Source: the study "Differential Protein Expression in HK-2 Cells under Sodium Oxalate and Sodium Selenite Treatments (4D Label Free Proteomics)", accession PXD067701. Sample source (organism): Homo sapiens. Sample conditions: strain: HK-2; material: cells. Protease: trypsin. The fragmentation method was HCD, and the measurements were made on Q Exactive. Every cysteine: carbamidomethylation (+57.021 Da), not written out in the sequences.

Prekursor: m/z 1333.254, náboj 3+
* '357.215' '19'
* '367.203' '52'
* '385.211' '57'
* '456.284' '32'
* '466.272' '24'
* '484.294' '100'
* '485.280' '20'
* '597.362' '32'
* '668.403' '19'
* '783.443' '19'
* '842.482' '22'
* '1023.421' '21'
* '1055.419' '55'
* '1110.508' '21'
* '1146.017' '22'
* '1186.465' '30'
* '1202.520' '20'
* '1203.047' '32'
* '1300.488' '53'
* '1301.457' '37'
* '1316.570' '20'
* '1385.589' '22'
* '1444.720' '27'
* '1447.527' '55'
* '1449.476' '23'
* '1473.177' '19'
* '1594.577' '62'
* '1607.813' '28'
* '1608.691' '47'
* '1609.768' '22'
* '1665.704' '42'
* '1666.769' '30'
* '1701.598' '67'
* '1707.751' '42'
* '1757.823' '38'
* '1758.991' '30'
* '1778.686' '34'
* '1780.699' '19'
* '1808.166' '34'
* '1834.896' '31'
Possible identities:
1. SPSIVLADADMEHAVEQCHEALFFNMGQCCCAGSR - 60%
Observed mass: 3996.740 Da
Identified fragments:
- 357.215: a4
- 367.203: b4-H2O
- 385.211: b4
- 466.272: b5-H2O
- 597.362: b6
- 668.403: b7
- 783.443: b8
- 1110.508: b20^2
- 1146.017: b21^2
- 1300.488: y11
- 1316.570: y22^2
- 1447.527: y12
- 1594.577: y13